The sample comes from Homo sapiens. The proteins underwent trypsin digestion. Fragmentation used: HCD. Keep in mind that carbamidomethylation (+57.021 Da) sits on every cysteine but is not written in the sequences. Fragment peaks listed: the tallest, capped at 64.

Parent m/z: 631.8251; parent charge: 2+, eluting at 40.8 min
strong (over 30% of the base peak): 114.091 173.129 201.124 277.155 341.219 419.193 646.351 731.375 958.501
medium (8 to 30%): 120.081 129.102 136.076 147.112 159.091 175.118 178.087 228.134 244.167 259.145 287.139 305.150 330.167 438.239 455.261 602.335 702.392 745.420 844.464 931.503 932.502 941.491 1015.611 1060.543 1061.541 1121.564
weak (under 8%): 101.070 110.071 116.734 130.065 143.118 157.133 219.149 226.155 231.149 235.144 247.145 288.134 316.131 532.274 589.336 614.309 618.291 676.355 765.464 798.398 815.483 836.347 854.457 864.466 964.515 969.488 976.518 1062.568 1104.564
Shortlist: {"[+42.0106]-VYNIEFNPPK": "secure"}
Mods: acetylation on the N-terminus
Formula: C60H87N13O17
Precursor mass error: +1.1 ppm
Share of listed intensity explained: 56%
Source protein: GTP:AMP phosphotransferase AK3, mitochondrial (AK3, Q9UIJ7)
Position in protein: 137-146
Protein's organism: Homo sapiens
Observed mass: 1261.636 Da
Order not shown by the fragments: none
Annotated peaks: {"147.112": "y1", "244.167": "y2", "341.219": "y3", "455.261": "y4", "602.335": "y5", "731.375": "y6", "844.464": "y7", "958.501": "y8", "1121.564": "y9", "305.150": "b2", "419.193": "b3", "532.274": "b4", "129.102": "y1-H2O", "226.155": "y2-H2O", "438.239": "y4-NH3", "287.139": "b2-H2O", "114.091": "a1", "277.155": "a2", "228.134": "int NI", "120.081": "immonium F", "136.076": "immonium Y"}
Apparently also in the isolation window: TVEWVGSLVDR, 2+, precursor 630.83. Ions: y1 175.118, b2 201.124, b3 330.167, y5 589.336, y6 646.351, y7 745.420, y8 931.503, y9 1060.543